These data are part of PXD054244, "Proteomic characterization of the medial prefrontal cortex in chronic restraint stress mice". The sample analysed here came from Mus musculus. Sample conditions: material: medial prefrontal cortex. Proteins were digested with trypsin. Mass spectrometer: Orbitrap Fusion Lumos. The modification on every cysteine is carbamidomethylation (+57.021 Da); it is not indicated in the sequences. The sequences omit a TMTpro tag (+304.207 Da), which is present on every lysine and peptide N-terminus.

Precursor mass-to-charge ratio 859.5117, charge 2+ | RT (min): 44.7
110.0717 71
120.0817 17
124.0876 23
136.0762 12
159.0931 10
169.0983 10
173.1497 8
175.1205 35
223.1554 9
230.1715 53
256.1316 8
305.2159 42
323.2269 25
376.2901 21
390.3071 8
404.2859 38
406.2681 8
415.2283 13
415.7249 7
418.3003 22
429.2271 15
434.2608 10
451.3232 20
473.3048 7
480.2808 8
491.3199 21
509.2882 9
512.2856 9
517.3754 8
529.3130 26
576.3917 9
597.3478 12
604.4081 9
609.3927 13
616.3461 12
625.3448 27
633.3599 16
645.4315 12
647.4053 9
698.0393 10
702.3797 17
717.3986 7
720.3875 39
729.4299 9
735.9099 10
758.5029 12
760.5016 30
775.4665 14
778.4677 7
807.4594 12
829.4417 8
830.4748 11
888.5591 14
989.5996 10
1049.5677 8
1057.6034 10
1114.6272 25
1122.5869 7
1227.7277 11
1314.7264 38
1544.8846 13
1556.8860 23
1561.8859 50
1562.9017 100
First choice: VSIGNITLSPAVSR
Probability: 0.99
Modifications: only the fixed ones
Molecular formula: C69[13C]7H133N19[15N]2O23
Intensity explained: 32%
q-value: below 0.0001
From protein: F-BAR domain only protein 2 (Fcho2, Q3UQN2)
Residues: 379-392
Observed mass: 1717.009 Da
Labelled peaks:
175.1205 → y1
529.3130 → y5
616.3461 → y6
729.4299 → y7
830.4748 → y8
1057.6034 → y10
1114.6272 → y11
1227.7277 → y12
1314.7264 → y13
404.2859 → b1
491.3199 → b2
604.4081 → b3
775.4665 → b5
888.5591 → b6
989.5996 → b7
415.2283 → y4-NH3
512.2856 → y5-NH3
473.3048 → b2-H2O
376.2901 → a1
256.1316 → int(SPA)
305.2159 → whole tag